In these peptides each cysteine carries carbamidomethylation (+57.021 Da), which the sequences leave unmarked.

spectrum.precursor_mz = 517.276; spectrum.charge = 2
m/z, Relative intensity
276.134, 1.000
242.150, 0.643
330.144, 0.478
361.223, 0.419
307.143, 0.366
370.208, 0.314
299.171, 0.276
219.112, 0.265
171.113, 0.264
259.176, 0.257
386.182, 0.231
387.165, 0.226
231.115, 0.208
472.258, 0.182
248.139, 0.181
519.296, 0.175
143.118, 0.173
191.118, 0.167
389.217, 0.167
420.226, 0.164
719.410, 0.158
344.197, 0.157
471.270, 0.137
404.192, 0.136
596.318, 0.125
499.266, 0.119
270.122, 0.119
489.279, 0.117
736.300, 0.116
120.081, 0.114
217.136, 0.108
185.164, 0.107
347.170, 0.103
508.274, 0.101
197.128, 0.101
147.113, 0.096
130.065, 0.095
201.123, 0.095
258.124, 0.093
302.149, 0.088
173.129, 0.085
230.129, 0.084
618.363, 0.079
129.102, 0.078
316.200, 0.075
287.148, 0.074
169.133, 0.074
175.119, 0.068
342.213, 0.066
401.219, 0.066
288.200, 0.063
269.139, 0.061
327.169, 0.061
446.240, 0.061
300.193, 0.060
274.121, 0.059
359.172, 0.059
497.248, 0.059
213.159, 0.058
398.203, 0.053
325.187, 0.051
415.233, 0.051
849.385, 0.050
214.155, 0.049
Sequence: QWTVVICK (confidence 0.90)
Calculated mass: 1032.5426 Da
Share of listed intensity explained: 15%
Backbone bonds with an ion: 6 of 7
Taxon: Bos taurus
Peak annotations:
129.102 → y1-18
147.113 → y1
287.148 → a2
307.143 → y2
420.226 → y3
497.248 → b4-18
508.274 → p-18^2+
519.296 → y4
596.318 → b5-18
618.363 → y5
719.410 → y6

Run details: Organism: Bos taurus. Conditions of this sample: strain: Holstein; material: rumen epithelium. The digesting enzyme was trypsin. Spectra from Q Exactive HF, fragmentation method HCD.